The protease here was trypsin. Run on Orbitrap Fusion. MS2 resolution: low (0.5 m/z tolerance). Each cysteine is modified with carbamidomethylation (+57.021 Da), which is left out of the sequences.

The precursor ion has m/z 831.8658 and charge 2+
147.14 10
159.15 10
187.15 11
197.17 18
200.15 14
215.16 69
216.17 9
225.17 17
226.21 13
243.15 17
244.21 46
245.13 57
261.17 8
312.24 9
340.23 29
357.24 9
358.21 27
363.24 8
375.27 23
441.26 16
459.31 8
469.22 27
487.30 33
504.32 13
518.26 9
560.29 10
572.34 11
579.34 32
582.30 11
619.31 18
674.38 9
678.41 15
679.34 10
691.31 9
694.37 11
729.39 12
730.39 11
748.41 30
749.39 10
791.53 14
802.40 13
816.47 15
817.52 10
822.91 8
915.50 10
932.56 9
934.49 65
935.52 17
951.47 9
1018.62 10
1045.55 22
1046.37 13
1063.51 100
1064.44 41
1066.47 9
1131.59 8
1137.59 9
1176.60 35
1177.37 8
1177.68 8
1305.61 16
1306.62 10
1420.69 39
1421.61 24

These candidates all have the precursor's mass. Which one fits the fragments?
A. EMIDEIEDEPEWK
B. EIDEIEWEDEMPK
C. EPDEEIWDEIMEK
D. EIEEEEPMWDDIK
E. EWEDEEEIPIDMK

B
Matching b and y ions: 4 for A, 16 for B, 2 for C, 4 for D and 5 for E.

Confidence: 0.99
Marked peaks: 147.14: y1 | 159.15: immonium W | 215.16: a2 | 225.17: b2-H2O | 243.15: b2 | 244.21: y2 | 340.23: b3-H2O | 357.24: y3-H2O | 358.21: b3 | 375.27: y3 | 459.31: a4 | 469.22: b4-H2O | 487.30: b4 | 504.32: y4 | 572.34: a5 | 582.30: b5-H2O | 619.31: y5 | 729.39: b6 | 748.41: y6 | 749.39: y6 M+1 | 822.91: precursor-H2O++ | 915.50: b7 | 934.49: y7 | 935.52: y7 M+1 | 1063.51: y8 | 1064.44: y8 M+1 | 1131.59: a9 | 1176.60: y9 | 1305.61: y10 | 1306.62: y10 M+1 | 1420.69: y11 | 1421.61: y11 M+1